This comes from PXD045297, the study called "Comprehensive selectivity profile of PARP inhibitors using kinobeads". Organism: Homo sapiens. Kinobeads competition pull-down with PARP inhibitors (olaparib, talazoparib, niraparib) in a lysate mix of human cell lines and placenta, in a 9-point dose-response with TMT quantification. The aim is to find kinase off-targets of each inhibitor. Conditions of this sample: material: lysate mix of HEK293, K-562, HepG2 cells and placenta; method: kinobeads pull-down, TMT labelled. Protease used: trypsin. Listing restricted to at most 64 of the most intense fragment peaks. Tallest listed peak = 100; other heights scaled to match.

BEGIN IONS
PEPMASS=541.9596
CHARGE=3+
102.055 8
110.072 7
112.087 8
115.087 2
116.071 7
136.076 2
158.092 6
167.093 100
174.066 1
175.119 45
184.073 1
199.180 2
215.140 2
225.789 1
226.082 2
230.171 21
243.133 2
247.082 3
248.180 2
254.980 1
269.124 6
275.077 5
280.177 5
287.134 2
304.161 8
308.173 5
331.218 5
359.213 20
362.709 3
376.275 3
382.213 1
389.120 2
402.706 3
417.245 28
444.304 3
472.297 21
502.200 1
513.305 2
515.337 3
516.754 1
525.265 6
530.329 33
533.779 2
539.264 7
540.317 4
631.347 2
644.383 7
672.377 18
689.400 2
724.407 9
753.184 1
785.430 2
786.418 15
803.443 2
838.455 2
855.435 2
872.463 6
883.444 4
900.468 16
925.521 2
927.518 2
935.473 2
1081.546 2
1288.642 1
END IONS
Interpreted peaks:
  175.119 y1
  304.161 y2
  417.245 y3
  530.329 y4
  724.407 y5
  362.709 y5++
  838.455 y6
  1081.546 y8
  359.213 b1
  472.297 b2
  672.377 b4
  786.418 b5
  900.468 b6
  158.092 y1-NH3
  287.134 y2-NH3
  513.305 y4-NH3
  935.473 y7-NH3
  883.444 b6-NH3
  539.264 b7-NH3++
  331.218 a1
  444.304 a2
  515.337 a3
  644.383 a4
  872.463 a6
  215.140 int(LE-CO)
  243.133 int(LE)
  280.177 int(H(cam)I-CO)
  308.173 int(H(cam)I)
  102.055 imm. E
  110.072 imm. H
  112.087 imm. R-NH3
  230.171 whole tag
Top candidate: (tmt)-ELAENNH(cam)ILER (90%)
Modified residues: a TMT 6/10/11-plex tag on the N-terminus and carbamidomethylation on H7 | Chemical formula: C66[13C]4H115N20[15N]O23 | Precursor error: -0.6 ppm | Matched intensity: 65% | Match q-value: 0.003 | Source protein: Serine/threonine-protein kinase TBK1 (TBK1, Q9UHD2) | Location: 703-713 | Neutral mass: 1622.857 Da | Stretches of unproven order: none